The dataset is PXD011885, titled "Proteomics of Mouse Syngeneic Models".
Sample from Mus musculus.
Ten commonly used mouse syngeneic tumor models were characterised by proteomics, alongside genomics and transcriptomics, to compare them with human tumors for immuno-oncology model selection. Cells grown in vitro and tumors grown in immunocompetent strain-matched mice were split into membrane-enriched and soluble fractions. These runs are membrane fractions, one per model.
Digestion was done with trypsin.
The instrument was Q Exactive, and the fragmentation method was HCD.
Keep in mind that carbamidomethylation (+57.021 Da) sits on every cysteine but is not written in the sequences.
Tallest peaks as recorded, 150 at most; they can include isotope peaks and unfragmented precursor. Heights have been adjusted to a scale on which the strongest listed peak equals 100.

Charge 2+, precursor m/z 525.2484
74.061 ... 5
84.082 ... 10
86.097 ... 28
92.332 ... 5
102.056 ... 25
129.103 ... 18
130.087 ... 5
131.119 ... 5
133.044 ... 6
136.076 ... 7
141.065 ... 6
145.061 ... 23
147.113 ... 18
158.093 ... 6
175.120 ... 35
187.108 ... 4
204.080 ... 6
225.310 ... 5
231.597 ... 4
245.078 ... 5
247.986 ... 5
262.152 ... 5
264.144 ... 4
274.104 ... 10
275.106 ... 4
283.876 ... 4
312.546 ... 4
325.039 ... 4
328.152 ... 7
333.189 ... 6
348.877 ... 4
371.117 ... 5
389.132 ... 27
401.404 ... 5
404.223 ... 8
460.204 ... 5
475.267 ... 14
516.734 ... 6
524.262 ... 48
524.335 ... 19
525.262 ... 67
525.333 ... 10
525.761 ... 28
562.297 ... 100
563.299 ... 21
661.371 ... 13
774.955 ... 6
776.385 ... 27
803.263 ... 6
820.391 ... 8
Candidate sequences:
  SGEDVSAAASR (confident)
Chemical formula: C40H68N14O19
Precursor mass error: +3.6 ppm
Matched intensity: 49%
Protein match: Putative lipid scramblase CLPTM1 (Clptm1, Q8VBZ3)
Position in protein: 601-611
Taxon: Mus musculus
Neutral mass: 1048.482 Da
Stretches of unproven order: S1-G2
Peak assignments: 102.056 E immonium | 145.061 b2 | 158.093 y1-NH3 | 175.120 y1 | 187.108 internal-VS | 245.078 internal-ED | 262.152 y2 | 274.104 b3 | 275.106 b3+i | 333.189 y3 | 371.117 b4-H2O | 389.132 b4 | 404.223 y4 | 475.267 y5 | 516.734 parent-NH3(2+) | 562.297 y6 | 563.299 y6+i | 661.371 y7 | 776.385 y8